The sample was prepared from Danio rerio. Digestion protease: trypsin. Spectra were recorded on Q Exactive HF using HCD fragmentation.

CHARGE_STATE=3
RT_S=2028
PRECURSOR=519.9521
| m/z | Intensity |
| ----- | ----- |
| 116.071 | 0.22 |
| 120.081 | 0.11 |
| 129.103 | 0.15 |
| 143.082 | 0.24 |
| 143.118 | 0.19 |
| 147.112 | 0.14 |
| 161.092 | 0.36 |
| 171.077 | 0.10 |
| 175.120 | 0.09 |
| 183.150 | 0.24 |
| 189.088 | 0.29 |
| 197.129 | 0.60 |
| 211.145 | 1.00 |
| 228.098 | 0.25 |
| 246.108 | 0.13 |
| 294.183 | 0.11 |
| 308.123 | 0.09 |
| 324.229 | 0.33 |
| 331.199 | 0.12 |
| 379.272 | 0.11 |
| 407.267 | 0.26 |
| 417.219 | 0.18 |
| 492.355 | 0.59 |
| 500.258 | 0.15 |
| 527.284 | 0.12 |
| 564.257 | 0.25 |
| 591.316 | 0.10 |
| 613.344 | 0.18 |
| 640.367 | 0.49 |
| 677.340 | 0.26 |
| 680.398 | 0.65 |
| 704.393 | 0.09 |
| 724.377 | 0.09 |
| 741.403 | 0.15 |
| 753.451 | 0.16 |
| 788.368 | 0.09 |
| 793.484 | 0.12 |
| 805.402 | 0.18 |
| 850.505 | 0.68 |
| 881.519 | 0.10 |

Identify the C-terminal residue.
Arginine, R.

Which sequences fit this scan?
KVDPSLLQIM(ox)NQR
Est. probability: 99%
Other possibilities: nothing close

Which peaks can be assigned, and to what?
175.120 [y1]; 211.145 [b2-NH3]; 417.219 [y3]; 500.258 [y4-CH4SO]; 527.284 [b5]; 564.257 [y4]; 613.344 [y5-CH4SO]; 640.367 [b6]; 677.340 [y5]; 741.403 [y6-CH4SO]; 753.451 [b7]; 788.368 [y6-NH3]; 805.402 [y6]; 881.519 [b8]
Apparently also in the isolation window: STGIGYTLVK (2+), giving 147.112 [y1]; 189.088 [b2]; 246.108 [b3]; 680.398 [y6]; 793.484 [y7]; 850.505 [y8]